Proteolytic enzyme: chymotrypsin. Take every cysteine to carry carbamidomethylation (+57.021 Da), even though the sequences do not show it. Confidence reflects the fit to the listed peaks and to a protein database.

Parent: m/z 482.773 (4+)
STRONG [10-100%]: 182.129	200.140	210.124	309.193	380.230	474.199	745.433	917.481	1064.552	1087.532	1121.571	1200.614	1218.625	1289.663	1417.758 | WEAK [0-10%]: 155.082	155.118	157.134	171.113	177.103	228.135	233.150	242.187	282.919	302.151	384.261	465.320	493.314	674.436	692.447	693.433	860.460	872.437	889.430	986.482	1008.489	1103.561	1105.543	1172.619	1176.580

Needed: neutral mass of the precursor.
Result 1927.063 Da; calc: (m/z − 1.00728) × 4.

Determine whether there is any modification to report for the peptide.
No, there is none to report.

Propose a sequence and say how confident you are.
QVVAIKAPGFGDNRKNTL
Match probability: 99%
Competing matches: nothing close

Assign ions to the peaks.
155.082 [int PG], 171.113 [int VA], 200.140 [a2], 210.124 [b2-H2O], 228.135 [b2], 233.150 [y2], 242.187 [int IK], 302.151 [int PGF], 309.193 [b3-H2O], 380.230 [b4-H2O], 384.261 [int AIKA], 474.199 [int PGFGD], 493.314 [b5-H2O], 692.447 [b7-H2O], 693.433 [b7-NH3], 745.433 [y6], 860.460 [y7], 917.481 [y8], 1064.552 [y9], 1103.561 [y10-H2O], 1121.571 [y10], 1200.614 [y11-H2O], 1218.625 [y11], 1289.663 [y12], 1417.758 [y13]

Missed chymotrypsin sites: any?
The number of missed sites is 1: after F10.